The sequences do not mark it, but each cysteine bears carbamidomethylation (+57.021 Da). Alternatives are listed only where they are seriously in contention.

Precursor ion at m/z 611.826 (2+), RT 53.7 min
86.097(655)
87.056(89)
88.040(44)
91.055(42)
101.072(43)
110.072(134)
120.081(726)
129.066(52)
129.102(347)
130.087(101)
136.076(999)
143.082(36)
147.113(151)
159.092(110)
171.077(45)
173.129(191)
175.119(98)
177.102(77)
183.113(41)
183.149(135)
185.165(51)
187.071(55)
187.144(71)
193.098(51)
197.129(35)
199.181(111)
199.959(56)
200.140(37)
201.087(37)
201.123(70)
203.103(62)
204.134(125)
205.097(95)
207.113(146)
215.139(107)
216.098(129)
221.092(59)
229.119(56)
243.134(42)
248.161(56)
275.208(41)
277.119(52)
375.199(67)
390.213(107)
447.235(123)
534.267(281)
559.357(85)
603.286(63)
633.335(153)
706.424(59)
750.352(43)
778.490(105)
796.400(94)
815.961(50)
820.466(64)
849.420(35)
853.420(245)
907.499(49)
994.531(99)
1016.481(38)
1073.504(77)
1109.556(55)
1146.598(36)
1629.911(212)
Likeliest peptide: LDSSNFSAIIR
Estimated confidence: 0.99
Theoretical neutral mass: 1221.6354 Da | Source protein: Uncharacterized protein (FUT82_10700, A0A0B7GVI7) | Neutral mass: 1221.637 Da
Marked peaks: 86.097 imm(L/I), 87.056 imm(N), 88.040 imm(D), 120.081 imm(F), 175.119 y1, 201.123 a2, 229.119 b2, 559.357 y5, 706.424 y6, 820.466 y7, 907.499 y8, 994.531 y9, 1109.556 y10

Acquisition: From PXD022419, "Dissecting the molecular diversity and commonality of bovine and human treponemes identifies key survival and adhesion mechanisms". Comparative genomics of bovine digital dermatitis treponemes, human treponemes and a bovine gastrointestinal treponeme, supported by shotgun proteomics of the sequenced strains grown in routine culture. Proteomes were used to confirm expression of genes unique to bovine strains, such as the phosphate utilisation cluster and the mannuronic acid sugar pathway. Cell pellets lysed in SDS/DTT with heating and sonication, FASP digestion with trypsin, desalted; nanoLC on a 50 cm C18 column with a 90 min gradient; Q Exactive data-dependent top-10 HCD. Sample details: organism: Treponema phagedenis; material: cell pellet. Protein digestion was performed with trypsin. Instrument for these spectra: Q Exactive.